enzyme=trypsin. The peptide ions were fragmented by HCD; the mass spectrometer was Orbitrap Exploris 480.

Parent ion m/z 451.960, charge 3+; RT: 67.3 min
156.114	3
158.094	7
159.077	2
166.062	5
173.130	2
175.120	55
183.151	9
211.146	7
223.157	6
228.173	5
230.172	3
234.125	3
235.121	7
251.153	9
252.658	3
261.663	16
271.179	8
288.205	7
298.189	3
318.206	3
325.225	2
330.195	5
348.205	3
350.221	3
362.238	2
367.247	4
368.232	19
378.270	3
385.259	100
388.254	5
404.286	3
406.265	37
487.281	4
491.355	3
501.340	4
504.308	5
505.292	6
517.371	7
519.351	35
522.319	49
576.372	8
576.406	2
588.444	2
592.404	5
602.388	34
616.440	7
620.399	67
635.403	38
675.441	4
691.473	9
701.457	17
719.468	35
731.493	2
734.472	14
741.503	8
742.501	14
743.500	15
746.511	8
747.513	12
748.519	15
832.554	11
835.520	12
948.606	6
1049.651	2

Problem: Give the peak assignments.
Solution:
| m/z | ion |
|---|---|
| 175.120 | y1 |
| 288.205 | y2 |
| 385.259 | y3 |
| 522.319 | y4 |
| 261.663 | y4^2 |
| 635.403 | y5 |
| 318.206 | y5^2 |
| 734.472 | y6 |
| 835.520 | y7 |
| 948.606 | y8 |
| 406.265 | b1 |
| 519.351 | b2 |
| 620.399 | b3 |
| 719.468 | b4 |
| 832.554 | b5 |
| 158.094 | y1-NH3 |
| 271.179 | y2-NH3 |
| 367.247 | y3-H2O |
| 368.232 | y3-NH3 |
| 504.308 | y4-H2O |
| 505.292 | y4-NH3 |
| 501.340 | b2-H2O |
| 602.388 | b3-H2O |
| 701.457 | b4-H2O |
| 378.270 | a1 |
| 491.355 | a2 |
| 592.404 | a3 |
| 691.473 | a4 |
| 183.151 | PL-CO internal |
| 211.146 | PL internal |
| 223.157 | LH-CO internal |
| 235.121 | HP internal |
| 251.153 | LH internal |
| 348.205 | LHP internal |
| 350.221 | VLH internal |

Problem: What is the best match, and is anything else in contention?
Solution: [+304.2071]-TLTVLHPLR, 99%

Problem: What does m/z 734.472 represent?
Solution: m/z 734.472 = y6; the last 6 residues (VLHPLR), charge 1+.